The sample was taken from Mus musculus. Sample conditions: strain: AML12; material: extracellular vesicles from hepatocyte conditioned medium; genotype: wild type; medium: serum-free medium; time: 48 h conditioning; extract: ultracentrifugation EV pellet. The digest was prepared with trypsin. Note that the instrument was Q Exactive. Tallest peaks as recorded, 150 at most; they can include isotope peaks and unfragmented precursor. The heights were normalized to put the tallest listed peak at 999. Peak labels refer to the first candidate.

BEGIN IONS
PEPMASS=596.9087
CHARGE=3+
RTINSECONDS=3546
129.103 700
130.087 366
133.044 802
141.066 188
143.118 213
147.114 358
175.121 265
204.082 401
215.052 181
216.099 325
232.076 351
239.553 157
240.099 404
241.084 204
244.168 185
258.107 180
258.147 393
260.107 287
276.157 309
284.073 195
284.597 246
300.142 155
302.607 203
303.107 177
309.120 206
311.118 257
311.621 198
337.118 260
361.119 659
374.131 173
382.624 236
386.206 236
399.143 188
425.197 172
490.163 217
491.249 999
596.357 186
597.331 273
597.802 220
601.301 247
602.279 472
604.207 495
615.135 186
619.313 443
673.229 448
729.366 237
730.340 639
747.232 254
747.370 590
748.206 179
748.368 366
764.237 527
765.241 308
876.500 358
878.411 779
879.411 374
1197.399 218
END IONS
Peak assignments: 491.249 = y4; 133.044 = a1; 878.411 = y7; 129.103 = y1-H2O; 361.119 = b3; 730.340 = y6-NH3; 747.370 = y6; 764.237 = b6; 604.207 = b5; 602.279 = y5-NH3; 619.313 = y5; 204.082 = a2; 258.147 = y2-H2O; 879.411 = y7 iso1; 748.368 = y6 iso1; 130.087 = y1-NH3; 147.114 = y1; 232.076 = b2; 216.099 = internal QS; 276.157 = y2; 765.241 = b6 iso1; 260.107 = internal MQ; 601.301 = y5-H2O; 386.206 = y3-H2O; 490.163 = b4
Rank 1: C[Carbamidomethyl]AEENC[Carbamidomethyl]FMQQSQEK, probability 99%
Mods: carbamidomethylation on C1 and carbamidomethylation on C6
Molecular formula: C70H109N21O28S3
Theoretical neutral mass: 1787.6913 Da
Precursor mass error: +7.2 ppm
Matched intensity: 62%
Protein's organism: Mus musculus
Observed mass: 1787.704 Da
Residues the ladder does not order: C1-A2, S11-Q12